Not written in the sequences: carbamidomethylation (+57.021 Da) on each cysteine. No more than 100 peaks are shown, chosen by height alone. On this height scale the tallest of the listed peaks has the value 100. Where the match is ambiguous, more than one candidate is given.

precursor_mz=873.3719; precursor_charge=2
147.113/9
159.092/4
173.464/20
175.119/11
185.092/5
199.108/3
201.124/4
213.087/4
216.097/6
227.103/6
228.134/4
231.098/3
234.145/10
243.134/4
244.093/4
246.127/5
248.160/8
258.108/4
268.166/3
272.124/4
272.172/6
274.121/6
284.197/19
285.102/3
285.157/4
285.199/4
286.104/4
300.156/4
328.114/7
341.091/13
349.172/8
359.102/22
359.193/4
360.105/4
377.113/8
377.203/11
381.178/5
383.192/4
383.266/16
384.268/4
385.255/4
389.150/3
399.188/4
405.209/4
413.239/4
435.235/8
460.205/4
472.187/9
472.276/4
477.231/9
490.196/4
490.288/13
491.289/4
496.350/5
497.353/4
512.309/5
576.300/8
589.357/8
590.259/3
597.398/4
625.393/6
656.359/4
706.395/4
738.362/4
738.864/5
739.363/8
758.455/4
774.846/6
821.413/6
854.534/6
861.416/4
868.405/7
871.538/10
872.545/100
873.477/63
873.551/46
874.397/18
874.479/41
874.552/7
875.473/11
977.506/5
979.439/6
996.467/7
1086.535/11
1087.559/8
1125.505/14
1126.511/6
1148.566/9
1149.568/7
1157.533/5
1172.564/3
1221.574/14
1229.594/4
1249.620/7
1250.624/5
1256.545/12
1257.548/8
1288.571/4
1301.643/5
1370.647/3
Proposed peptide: ESCLMEQEYVQDSK (very strong, 99%)
Modifications: only the fixed ones
Share of listed intensity explained: 19%
Residues the ladder does not order: E1-C3
Annotation:
b3-H2O	359.10
y9	1125.51
y10	1256.55
y2	234.15
b4-H2O	472.19
y4	477.23
y1	147.11
y3	349.17
y6	739.36
y5	576.30
b3	377.11
y10 M+1	1257.55
y8	996.47
y7	868.41
y8-NH3	979.44
y9 M+1	1126.51
b3-H2O M+1	360.11
y4-NH3	460.21
b4	490.20
internal MEQ	389.15

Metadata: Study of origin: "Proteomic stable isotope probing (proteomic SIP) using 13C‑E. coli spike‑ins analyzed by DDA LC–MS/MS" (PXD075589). Conditions of this sample: organism: mouse gut microbiome with Escherichia coli spike-in; material: feces peptides spiked with E. coli peptides; treatment: 13C-labeled E. coli peptide spike-in; dose: 2 atom% 13C. Digestion enzyme: trypsin. Mass spectrometer Orbitrap Fusion, fragmentation HCD.